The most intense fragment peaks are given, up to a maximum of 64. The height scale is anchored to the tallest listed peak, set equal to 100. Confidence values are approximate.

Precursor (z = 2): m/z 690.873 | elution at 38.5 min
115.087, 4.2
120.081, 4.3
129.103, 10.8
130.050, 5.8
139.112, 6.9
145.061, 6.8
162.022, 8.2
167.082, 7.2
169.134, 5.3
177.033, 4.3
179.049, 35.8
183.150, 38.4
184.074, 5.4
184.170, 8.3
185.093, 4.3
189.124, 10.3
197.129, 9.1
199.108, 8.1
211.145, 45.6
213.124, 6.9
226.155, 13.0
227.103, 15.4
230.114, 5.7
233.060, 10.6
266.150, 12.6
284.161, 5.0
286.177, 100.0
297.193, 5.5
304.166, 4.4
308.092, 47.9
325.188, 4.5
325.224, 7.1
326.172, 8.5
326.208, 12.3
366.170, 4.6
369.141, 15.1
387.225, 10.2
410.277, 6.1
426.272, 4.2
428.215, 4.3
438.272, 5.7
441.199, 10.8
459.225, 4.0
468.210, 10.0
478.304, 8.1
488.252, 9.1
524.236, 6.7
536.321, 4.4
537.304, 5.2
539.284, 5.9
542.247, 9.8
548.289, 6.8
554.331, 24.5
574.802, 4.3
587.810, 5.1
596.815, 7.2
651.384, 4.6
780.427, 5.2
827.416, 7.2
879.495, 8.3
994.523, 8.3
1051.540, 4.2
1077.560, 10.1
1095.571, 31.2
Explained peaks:
189.124 → y2
286.177 → y3
387.225 → y4
827.416 → y8
226.155 → b2
325.224 → b3
426.272 → b4
554.331 → b5
651.384 → b6
780.427 → b7
879.495 → b8
994.523 → b9
1095.571 → b10
548.289 → b10^2
596.815 → b11^2
536.321 → b5-H2O
537.304 → b5-NH3
1077.560 → b10-H2O
539.284 → b10-H2O^2
587.810 → b11-H2O^2
326.172 → internal-PEV
441.199 → internal-PEVD
542.247 → internal-PEVDT
Shortlist: {"PKVTQPEVDTPLG": "99%"}
Elemental formula: C61H101N15O21; Backbone bonds with an ion: 10 of 12; Protein match: Carboxylesterase 3A (Ces3a, Q63880); Protein positions: 32-44; Precursor neutral mass: 1379.731 Da; Order not fixed by the main ion series: P1-K2, L12-G13

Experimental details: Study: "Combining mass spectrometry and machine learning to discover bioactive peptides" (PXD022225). Organism: Mus musculus. Sample details: material: liver; strain: C57BL/KS; genotype: Lepr db/+; health: lean control; time: age 15 weeks. The analysis was done without digesting the sample with a protease. Dissociation method: HCD.